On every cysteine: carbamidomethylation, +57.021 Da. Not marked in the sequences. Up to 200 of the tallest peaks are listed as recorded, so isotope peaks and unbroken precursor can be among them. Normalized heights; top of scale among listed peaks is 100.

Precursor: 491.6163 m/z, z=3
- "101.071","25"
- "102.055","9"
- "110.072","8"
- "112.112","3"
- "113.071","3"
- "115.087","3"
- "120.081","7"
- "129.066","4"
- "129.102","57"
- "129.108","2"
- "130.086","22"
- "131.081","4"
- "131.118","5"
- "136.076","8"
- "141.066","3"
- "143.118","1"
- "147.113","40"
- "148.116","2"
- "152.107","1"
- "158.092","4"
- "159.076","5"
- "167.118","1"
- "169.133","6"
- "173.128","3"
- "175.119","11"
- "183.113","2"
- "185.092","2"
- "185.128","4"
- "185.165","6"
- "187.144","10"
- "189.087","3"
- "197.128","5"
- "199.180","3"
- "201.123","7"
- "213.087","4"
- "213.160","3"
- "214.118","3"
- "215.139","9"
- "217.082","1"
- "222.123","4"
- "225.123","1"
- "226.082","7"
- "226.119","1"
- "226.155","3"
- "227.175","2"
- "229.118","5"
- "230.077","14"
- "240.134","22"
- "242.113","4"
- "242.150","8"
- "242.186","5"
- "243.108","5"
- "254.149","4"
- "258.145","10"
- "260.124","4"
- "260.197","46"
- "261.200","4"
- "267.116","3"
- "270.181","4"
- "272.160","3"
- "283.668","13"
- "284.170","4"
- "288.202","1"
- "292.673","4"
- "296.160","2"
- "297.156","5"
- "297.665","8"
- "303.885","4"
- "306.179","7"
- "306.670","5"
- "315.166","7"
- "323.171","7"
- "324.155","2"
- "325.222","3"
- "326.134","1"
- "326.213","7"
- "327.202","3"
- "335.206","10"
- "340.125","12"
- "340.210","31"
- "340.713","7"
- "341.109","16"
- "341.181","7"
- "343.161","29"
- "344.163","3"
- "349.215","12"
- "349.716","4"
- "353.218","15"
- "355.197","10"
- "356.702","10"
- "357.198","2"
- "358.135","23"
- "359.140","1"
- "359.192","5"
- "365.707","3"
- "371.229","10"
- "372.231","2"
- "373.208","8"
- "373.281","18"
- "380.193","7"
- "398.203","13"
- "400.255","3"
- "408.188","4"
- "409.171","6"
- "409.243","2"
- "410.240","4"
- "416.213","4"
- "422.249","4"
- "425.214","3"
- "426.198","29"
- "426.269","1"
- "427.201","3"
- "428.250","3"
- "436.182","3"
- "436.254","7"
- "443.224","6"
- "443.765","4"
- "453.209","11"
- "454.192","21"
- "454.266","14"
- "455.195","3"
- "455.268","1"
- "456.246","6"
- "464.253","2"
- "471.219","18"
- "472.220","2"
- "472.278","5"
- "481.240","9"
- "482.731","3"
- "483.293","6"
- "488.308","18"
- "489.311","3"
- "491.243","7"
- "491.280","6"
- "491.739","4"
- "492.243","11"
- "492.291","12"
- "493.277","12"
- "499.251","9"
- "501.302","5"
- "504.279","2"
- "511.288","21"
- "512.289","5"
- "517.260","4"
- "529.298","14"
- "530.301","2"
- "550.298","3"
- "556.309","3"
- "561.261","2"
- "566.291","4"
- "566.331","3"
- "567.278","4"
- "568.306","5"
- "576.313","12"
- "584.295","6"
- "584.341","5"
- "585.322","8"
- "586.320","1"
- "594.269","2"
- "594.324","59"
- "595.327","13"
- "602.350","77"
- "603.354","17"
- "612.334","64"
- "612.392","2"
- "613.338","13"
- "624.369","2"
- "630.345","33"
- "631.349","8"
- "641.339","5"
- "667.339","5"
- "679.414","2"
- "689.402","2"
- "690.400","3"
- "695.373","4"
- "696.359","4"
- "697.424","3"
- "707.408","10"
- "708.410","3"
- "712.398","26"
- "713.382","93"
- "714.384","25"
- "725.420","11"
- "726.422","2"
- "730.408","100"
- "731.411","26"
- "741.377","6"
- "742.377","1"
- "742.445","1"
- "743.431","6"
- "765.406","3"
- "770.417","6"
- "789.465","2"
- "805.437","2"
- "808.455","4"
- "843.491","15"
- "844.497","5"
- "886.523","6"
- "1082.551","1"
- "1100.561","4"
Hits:
#1 EKLTGTIQNDILK (secure)
Modified residues: none
Intensity explained: 61%
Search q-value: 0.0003
Protein: Methylmalonyl-CoA mutase, mitochondrial (MMUT, P22033)
Protein positions: 211-223
Species: Homo sapiens
Peak identities: {"101.071": "immonium Q", "102.055": "a1", "129.102": "y1-H2O", "130.086": "y1-NH3", "131.081": "int TG-CO", "141.066": "int TG-H2O", "147.113": "y1", "148.116": "y1 isotope", "159.076": "int TG", "187.144": "y3++", "197.128": "int LT-H2O", "199.180": "int IL-CO", "201.123": "int DI-CO", "215.139": "int LT", "227.175": "int IL", "229.118": "int DI", "230.077": "int ND", "240.134": "b2-H2O", "242.113": "int TGT-H2O", "242.150": "int IQ", "242.186": "y2-H2O", "243.108": "int QN", "254.149": "int LTG-H2O", "258.145": "b2", "260.124": "int TGT", "260.197": "y2", "261.200": "y2 isotope", "272.160": "int LTG", "292.673": "y5-H2O++", "306.670": "b6-H2O++", "343.161": "int NDI", "344.163": "int NDI isotope", "353.218": "b3-H2O", "356.702": "y6-H2O++", "357.198": "y6-NH3++", "358.135": "int QND", "359.140": "int QND isotope", "365.707": "y6++", "371.229": "b3", "372.231": "b3 isotope", "373.208": "int LTGT", "373.281": "y3", "400.255": "int KLTG", "422.249": "y7++", "454.266": "b4-H2O", "455.268": "b4-H2O isotope", "456.246": "int NDIL", "471.219": "int IQND", "472.220": "int IQND isotope", "472.278": "b4", "488.308": "y4", "489.311": "y4 isotope", "501.302": "a5", "511.288": "b5-H2O", "512.289": "b5-H2O isotope", "529.298": "b5", "530.301": "b5 isotope", "584.341": "y5-H2O", "585.322": "y5-NH3", "586.320": "y5-NH3 isotope", "602.350": "y5", "603.354": "y5 isotope", "612.334": "b6-H2O", "613.338": "b6-H2O isotope", "630.345": "b6", "631.349": "b6 isotope", "712.398": "y6-H2O", "713.382": "y6-NH3", "714.384": "y6-NH3 isotope", "725.420": "b7-H2O", "726.422": "b7-H2O isotope", "730.408": "y6", "731.411": "y6 isotope", "743.431": "b7", "843.491": "y7", "844.497": "y7 isotope", "1082.551": "b10-H2O", "1100.561": "b10"}

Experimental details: organism=Homo sapiens. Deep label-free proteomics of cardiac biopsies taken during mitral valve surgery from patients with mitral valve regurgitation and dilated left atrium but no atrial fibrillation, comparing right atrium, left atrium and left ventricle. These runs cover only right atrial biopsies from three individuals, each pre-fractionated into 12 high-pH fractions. Sample conditions: material: right atrium biopsy; clinical group: mitral valve regurgitation; fraction: 10. The enzyme used for digestion was trypsin. Spectra from Q Exactive, fragmentation method HCD.